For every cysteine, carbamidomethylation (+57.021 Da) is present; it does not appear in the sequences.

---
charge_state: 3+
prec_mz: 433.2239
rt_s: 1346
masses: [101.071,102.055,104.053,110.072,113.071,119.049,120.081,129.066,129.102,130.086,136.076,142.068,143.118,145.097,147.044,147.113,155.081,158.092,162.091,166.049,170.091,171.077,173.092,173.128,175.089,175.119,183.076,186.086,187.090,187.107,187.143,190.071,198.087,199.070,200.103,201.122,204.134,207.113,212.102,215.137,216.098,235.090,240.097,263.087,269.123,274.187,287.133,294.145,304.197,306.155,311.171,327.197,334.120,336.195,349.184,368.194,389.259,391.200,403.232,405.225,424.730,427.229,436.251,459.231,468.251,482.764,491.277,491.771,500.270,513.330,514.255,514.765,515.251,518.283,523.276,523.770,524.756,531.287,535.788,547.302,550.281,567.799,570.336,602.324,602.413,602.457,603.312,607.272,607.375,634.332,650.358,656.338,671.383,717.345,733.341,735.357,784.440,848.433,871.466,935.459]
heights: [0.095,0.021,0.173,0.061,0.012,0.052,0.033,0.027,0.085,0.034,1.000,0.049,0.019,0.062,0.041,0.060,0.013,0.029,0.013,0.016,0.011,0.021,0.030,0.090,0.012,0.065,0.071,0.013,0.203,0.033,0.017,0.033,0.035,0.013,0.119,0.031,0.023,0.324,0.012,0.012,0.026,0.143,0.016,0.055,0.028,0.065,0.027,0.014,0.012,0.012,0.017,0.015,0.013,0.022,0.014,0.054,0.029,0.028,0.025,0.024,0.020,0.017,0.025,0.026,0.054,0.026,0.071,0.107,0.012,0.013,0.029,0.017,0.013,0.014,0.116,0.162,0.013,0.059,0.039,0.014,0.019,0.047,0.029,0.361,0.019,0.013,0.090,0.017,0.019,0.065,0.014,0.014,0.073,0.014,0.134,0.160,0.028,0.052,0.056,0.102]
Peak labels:
* 147.113 = y1
* 294.145 = y2
* 391.200 = y3
* 547.302 = y4
* 634.332 = y5
* 368.194 = y6 2+
* 468.251 = y8 2+
* 567.799 = y10 2+
* 129.102 = y1-H2O
* 130.086 = y1-NH3
* 570.336 = y5-CH4SO
* 671.383 = y6-CH4SO
* 336.195 = y6-CH4SO 2+
* 436.251 = y8-CH4SO 2+
* 523.276 = y9-H2O 2+
* 523.770 = y9-NH3 2+
* 207.113 = a2
* 269.123 = int. AQS-H2O
* 287.133 = int. AQS
* 101.071 = imm. Q
* 104.053 = imm. M
* 136.076 = imm. Y
Suggested sequence: YAQSLTSRPM[Oxidation]K [firm]
Calculated mass: 1296.6496 Da | Precursor mass error: +0.2 ppm | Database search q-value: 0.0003 | Residues whose order the peaks leave open: A2-Q3, S4-L5

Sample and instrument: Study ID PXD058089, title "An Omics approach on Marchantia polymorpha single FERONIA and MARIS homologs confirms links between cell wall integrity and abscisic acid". Sampled organism(s): Marchantia polymorpha. Sample conditions: run type: fraction series; material: thallus with rhizoids; pooled conditions: Tak-1, Tak-2, Mpfer-1, Mpmri-1; extract: strong cation exchange fractionation; fraction: SCX fraction 7. Proteins were proteolysed with trypsin. Acquired on Q Exactive Plus with HCD.